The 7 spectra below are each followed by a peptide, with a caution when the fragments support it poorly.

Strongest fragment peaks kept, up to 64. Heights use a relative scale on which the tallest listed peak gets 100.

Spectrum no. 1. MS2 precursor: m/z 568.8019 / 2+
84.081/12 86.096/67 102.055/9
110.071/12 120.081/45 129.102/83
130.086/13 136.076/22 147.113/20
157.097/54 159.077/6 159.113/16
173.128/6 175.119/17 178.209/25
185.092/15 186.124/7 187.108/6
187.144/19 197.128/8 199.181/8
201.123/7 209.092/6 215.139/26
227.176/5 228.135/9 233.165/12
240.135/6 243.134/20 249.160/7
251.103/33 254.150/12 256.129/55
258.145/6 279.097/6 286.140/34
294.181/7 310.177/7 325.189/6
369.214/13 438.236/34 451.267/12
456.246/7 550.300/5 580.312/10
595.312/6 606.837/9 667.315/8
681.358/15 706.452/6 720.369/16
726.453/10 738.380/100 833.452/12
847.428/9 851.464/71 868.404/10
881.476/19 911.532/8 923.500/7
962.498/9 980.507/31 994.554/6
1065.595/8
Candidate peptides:
* [Acetyl]-LELGTEYLR isolated at M+1 (90%)
Molecular formula: C51H82N12O17 | Calculated mass: 1134.5921 Da | Matched intensity: 33% | Stretches of unproven order: Y7-L8
Peak assignments:
86.096,immonium L/I
102.055,immonium E
136.076,immonium Y
175.119,y1
451.267,y3
580.312,y4
681.358,y5
720.369,y6-H2O
738.380,y6
833.452,y7-H2O
851.464,y7
962.498,y8-H2O
980.507,y8

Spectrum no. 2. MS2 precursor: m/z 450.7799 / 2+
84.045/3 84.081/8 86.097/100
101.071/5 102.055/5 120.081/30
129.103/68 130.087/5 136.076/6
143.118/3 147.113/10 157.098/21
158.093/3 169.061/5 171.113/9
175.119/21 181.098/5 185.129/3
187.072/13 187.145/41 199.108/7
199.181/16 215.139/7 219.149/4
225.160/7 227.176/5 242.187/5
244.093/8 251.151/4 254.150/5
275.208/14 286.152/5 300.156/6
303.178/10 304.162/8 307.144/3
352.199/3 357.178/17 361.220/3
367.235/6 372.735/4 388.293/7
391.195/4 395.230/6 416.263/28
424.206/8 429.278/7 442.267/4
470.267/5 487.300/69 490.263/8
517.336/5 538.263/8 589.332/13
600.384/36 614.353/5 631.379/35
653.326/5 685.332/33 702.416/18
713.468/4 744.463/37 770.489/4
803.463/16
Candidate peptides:
* [Acetyl]-IINEIKK isolated at M+1 (90%)
Molecular formula: C41H74N10O12 | Calculated mass: 898.5488 Da | Matched intensity: 37% | Stretches of unproven order: none
Peak assignments:
84.045,immonium E-H2O
84.081,immonium K-NH3
86.097,immonium L/I
102.055,immonium E
129.103,y1-H2O
130.087,y1-NH3
147.113,y1
275.208,y2
357.178,internal INE
372.735,y6^2
388.293,y3
470.267,internal INEI
517.336,y4
614.353,y5-NH3
631.379,y5
744.463,y6

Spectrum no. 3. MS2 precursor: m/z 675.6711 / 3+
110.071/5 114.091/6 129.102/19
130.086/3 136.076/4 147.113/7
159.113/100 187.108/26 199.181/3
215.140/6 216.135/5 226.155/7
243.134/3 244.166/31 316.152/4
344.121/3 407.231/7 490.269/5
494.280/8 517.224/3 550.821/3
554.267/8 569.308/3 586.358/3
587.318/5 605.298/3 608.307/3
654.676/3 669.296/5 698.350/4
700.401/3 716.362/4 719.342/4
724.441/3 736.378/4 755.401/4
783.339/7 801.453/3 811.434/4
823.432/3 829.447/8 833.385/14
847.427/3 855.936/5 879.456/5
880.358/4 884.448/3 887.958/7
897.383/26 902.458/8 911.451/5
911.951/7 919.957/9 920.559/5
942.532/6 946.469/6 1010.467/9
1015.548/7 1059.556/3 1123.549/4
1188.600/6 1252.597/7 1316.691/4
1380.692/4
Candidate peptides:
* SVENSKKEIINNDM[Oxidation]YPK (99%)
Molecular formula: C86H141N23O31S | Calculated mass: 2023.9885 Da | Matched intensity: 80% | Stretches of unproven order: S1-V2, N4-S5
Peak assignments:
129.102,y1-H2O
130.086,y1-NH3
136.076,immonium Y
147.113,y1
159.113,a2
187.108,b2
215.140,internal EI-CO
216.135,internal SK
226.155,y2-H2O
243.134,internal EI
244.166,y2
316.152,b3
344.121,internal NND
407.231,y3
490.269,y4-CH4SO
517.224,b5
554.267,y4
605.298,y5-CH4SO
669.296,y5
719.342,y6-CH4SO
736.378,b13^2
783.339,y6
833.385,y7-CH4SO
880.358,y7-NH3
884.448,b8-H2O
887.958,y15-CH4SO^2
897.383,y7
902.458,b8
911.451,y15-NH3^2
911.951,y15-NH3^2 iso1
919.957,y15^2
946.469,y8-CH4SO
1010.467,y8
1015.548,b9
1059.556,y9-CH4SO
1123.549,y9
1188.600,y10-CH4SO
1252.597,y10
1316.691,y11-CH4SO
1380.692,y11

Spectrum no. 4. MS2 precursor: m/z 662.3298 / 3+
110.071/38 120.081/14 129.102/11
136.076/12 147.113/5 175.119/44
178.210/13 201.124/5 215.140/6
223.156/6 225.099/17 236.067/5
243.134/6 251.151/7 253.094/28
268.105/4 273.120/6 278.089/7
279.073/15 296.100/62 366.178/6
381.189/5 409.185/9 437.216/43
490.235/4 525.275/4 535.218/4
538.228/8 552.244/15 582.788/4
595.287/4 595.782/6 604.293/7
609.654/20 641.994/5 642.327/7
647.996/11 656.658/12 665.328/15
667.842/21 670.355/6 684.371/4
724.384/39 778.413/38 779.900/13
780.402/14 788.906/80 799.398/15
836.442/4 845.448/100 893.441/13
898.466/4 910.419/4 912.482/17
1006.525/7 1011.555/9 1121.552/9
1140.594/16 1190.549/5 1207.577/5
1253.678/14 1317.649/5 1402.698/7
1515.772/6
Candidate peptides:
* [Acetyl]-DHLELGRDLDLLDFDR isolated at M+1 (99%)
Molecular formula: C86H134N24O30 | Calculated mass: 1982.9698 Da | Matched intensity: 59% | Stretches of unproven order: G6-R7, F14-D15
Peak assignments:
110.071,immonium H
120.081,immonium F
175.119,y1
215.140,internal LE-CO
223.156,internal HL-CO
243.134,internal LE
251.151,internal HL
273.120,y2-NH3
437.216,y3
535.218,y4-NH3
552.244,y4
609.654,y15^3
665.328,y5
667.842,y11^2
724.384,y12^2
778.413,y6
779.900,y13-H2O^2
780.402,y13-H2O^2 iso1
788.906,y13^2
836.442,y14-H2O^2
845.448,y14^2
893.441,y7
1006.525,y8
1121.552,y9
1317.649,y11-NH3

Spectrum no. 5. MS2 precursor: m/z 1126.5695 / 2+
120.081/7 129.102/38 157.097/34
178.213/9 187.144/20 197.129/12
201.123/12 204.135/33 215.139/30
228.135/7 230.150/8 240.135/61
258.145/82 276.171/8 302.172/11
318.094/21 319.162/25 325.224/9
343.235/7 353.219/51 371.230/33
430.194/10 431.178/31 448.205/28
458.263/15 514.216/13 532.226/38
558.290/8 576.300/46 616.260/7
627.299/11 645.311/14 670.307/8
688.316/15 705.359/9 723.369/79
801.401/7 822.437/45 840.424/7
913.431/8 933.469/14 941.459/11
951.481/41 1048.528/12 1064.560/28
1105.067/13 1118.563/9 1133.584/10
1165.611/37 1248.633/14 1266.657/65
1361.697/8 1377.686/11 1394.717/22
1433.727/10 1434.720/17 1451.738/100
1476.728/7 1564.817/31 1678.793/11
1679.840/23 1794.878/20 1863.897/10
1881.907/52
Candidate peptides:
* [Acetyl]-LTISDDLGQTTLEVFKEDGK isolated at M+1 (99%)
Molecular formula: C98H159N23O37 | Calculated mass: 2250.1267 Da | Matched intensity: 76% | Stretches of unproven order: T2-I3, G19-K20
Peak assignments:
120.081,immonium F
129.102,y1-H2O
187.144,internal TI-CO
197.129,internal TI-H2O
201.123,internal IS
204.135,y2
215.139,internal TI
230.150,internal KE-CO
240.135,internal KE-H2O
258.145,internal KE
276.171,internal FK
302.172,internal TIS
318.094,internal SDD
319.162,y3
430.194,y4-H2O
431.178,y4-NH3
448.205,y4
558.290,y5-H2O
576.300,y5
705.359,y6-H2O
723.369,y6
822.437,y7
840.424,y15^2
933.469,y8-H2O
941.459,y17^2
951.481,y8
1048.528,y19^2
1064.560,y9
1165.611,y10
1266.657,y11
1377.686,y12-NH3
1394.717,y12
1433.727,y13-H2O
1434.720,y13-NH3
1451.738,y13
1564.817,y14
1679.840,y15
1794.878,y16
1863.897,y17-H2O
1881.907,y17

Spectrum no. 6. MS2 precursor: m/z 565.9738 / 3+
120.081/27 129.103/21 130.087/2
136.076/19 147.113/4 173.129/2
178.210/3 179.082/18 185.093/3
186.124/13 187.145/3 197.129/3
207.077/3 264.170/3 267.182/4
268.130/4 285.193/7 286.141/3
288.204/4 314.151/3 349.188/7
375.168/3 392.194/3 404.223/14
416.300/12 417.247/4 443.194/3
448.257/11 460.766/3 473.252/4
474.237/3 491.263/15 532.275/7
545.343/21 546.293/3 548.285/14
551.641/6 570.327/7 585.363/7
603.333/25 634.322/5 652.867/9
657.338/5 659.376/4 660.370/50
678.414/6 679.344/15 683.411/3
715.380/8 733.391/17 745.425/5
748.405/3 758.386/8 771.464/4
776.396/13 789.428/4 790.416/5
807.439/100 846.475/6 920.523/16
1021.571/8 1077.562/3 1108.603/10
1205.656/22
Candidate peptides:
* [Acetyl]-YGKVPSTIFDELRK isolated at M+1 (90%)
Molecular formula: C78H123N19O23 | Calculated mass: 1693.9039 Da | Matched intensity: 64% | Stretches of unproven order: G2-K3, L12-R13
Peak assignments:
120.081,immonium F
129.103,y1-H2O
130.087,y1-NH3
136.076,immonium Y
147.113,y1
185.093,internal PS
186.124,internal GK
197.129,internal VP
264.170,y4-H2O^2
268.130,internal PST-H2O
285.193,internal GKV
286.141,internal PST
404.223,y6^2
416.300,y3
460.766,y7^2
545.343,y4
546.293,y9-NH3^2
603.333,y10^2
652.867,y11^2
660.370,y5
745.425,y13^2
789.428,y6-H2O
790.416,y6-NH3
807.439,y6
920.523,y7
1021.571,y8
1108.603,y9
1205.656,y10

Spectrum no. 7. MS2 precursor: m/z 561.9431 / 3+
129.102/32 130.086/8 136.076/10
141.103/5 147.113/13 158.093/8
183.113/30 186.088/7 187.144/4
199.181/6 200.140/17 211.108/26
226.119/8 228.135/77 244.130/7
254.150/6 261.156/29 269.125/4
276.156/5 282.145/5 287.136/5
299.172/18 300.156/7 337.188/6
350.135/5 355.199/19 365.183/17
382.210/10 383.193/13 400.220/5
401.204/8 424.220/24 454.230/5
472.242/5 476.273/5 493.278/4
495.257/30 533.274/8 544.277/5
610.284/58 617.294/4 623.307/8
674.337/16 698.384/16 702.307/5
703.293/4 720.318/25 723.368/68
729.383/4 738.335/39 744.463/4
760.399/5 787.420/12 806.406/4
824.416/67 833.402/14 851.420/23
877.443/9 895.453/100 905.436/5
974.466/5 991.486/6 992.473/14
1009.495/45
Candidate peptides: no peptide assigned

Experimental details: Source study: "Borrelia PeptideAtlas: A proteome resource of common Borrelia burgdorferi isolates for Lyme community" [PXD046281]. Derived from Borreliella burgdorferi. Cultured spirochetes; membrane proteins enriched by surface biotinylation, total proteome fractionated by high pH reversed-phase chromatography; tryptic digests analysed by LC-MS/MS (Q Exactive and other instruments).